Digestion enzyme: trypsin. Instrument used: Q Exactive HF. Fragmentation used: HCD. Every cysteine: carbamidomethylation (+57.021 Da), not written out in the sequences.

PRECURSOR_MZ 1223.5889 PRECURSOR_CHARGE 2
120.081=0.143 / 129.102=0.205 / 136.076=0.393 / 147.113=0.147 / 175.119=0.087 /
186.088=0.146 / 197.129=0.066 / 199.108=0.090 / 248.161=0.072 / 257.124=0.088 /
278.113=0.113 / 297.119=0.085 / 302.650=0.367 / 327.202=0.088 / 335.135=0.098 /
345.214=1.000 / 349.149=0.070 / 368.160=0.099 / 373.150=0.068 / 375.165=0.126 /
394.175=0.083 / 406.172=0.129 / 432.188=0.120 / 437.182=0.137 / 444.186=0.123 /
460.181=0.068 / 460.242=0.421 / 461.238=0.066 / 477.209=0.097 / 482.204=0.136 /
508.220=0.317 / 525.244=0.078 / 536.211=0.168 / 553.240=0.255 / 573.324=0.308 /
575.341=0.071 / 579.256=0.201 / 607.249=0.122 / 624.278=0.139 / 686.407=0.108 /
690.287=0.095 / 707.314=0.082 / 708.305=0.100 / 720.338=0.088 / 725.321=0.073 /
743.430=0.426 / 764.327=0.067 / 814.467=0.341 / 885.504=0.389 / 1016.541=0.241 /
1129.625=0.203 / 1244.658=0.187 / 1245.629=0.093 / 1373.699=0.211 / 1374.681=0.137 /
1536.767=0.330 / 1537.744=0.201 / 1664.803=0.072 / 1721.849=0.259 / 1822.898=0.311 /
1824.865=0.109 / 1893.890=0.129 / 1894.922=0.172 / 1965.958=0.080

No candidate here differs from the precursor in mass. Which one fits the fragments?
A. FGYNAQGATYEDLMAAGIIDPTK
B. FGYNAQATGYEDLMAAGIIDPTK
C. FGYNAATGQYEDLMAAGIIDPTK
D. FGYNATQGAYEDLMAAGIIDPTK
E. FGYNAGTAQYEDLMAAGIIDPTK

Option C, FGYNAATGQYEDLMAAGIIDPTK. Matched b and y fragment ions: 18 for A, 18 for B, 22 for C, 19 for D and 19 for E.

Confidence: confident
Assigned peaks: F immonium (120.081), y1-H2O (129.102), Y immonium (136.076), y1 (147.113), int NA (186.088), int PT (199.108), y2 (248.161), int NAA (257.124), int YN (278.113), y3-H2O (327.202), int GYN (335.135), y3 (345.214), int YNA (349.149), b3 (368.160), int GYNA (406.172), y4 (460.242), b4 (482.204), a5 (525.244), b5-NH3 (536.211), b5 (553.240), y5 (573.324), b6-NH3 (607.249), b6 (624.278), y6 (686.407), b7-H2O (707.314), b7-NH3 (708.305), b7 (725.321), y7 (743.430), b8-H2O (764.327), y8 (814.467), y9 (885.504), y10 (1016.541), y11 (1129.625), y12 (1244.658), y13 (1373.699), y14 (1536.767), y15 (1664.803), y16 (1721.849), y17 (1822.898)